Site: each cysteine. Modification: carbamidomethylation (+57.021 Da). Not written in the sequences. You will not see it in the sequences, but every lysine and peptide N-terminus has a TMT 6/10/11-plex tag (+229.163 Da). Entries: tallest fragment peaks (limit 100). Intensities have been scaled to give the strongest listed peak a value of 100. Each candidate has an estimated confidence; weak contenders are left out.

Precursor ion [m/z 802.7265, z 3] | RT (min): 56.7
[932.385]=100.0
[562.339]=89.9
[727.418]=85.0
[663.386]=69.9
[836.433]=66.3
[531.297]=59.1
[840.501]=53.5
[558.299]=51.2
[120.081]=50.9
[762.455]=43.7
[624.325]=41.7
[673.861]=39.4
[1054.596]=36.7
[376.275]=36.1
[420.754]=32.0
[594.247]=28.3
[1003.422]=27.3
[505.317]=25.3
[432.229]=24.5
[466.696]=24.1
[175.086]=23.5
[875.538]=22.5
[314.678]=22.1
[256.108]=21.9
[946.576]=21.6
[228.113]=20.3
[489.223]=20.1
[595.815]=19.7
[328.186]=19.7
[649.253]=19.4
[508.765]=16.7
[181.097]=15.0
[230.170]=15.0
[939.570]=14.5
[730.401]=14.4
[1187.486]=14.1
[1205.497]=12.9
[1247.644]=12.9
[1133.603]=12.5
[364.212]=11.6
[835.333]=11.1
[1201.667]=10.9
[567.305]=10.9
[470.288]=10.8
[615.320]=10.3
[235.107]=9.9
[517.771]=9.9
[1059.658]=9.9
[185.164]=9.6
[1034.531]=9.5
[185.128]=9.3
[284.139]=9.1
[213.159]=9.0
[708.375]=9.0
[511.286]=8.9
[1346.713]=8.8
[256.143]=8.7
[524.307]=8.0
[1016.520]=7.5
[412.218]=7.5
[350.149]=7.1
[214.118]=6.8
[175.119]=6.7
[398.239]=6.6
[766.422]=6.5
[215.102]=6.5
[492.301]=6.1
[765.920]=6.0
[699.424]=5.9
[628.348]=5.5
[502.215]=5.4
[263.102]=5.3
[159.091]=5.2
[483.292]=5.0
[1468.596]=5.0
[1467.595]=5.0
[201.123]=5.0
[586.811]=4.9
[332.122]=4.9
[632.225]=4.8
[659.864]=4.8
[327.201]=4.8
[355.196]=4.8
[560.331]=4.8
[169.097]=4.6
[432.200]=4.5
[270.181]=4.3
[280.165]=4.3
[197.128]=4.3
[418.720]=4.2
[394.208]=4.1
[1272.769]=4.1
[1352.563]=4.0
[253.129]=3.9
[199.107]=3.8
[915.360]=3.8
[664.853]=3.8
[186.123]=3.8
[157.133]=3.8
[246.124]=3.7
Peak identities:
mz,ion
120.081,Imm-F
159.091,Imm-W
175.119,y1
230.170,cleaved tag
328.186,LVD internal
432.200,y3
432.229,b2
466.696,y7^2+
489.223,y4
502.215,y8^2+
524.307,PVLVD internal
531.297,b3
628.348,b4
632.225,y5-NH3
649.253,y5
699.424,a5
727.418,b5
835.333,y6
840.501,b6
915.360,y7-NH3
932.385,y7
939.570,b7
1003.422,y8
1054.596,b8
1201.667,b9
1205.497,y9
1352.563,y10
1467.595,y11
1468.596,y11 isotope
First choice: SDVPVLVDFW(+15.99)APWCGPCR
Posterior probability: 0.90
Competing matches: none
Theoretical neutral mass: 2405.1499 Da | Error: +3.2 ppm | Share of listed intensity explained: 38% | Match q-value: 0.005 | From protein: Thioredoxin (trxA, A0A6P1ZII2) | Organism: Oceanidesulfovibrio marinus | Observed mass: 2405.158 Da | Order not shown by the fragments: S1-D2, P16-C17

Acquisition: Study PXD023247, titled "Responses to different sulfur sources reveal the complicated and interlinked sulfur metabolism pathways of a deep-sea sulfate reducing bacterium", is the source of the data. The sample was prepared from Oceanidesulfovibrio marinus. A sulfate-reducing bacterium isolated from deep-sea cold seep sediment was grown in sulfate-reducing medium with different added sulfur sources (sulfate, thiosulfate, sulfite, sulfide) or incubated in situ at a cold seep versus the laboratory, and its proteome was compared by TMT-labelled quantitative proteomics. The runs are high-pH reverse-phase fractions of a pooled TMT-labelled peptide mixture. Sample details: run type: fraction series; strain: CS1; material: cells. Proteins were cut into peptides with trypsin. Which instrument and fragmentation? Q Exactive Plus and HCD.